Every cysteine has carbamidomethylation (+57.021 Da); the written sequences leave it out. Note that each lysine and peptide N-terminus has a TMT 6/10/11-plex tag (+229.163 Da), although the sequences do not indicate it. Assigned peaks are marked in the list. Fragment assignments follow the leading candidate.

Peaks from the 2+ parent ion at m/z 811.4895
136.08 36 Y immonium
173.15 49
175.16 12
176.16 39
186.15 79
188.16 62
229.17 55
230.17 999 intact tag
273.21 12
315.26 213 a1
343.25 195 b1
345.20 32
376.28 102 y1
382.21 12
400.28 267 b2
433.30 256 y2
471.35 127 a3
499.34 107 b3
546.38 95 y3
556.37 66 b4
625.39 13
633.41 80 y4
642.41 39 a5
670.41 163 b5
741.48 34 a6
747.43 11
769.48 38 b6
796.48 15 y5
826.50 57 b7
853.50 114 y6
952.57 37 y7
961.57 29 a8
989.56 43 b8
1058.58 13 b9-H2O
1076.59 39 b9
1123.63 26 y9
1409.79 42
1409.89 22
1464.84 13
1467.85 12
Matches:
  IGVGNVGYSIGK (prob. 99%)
Theoretical neutral mass: 1620.9605 Da | Error: +2.4 ppm | Share of listed intensity explained: 87% | Bond coverage: 11 of 11 | Protein's organism: Emiliania huxleyi

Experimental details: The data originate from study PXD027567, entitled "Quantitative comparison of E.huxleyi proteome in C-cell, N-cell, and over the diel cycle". The sample was prepared from Emiliania huxleyi. For digestion, trypsin was used. The spectra come from Q Exactive HF, and fragmentation was by HCD.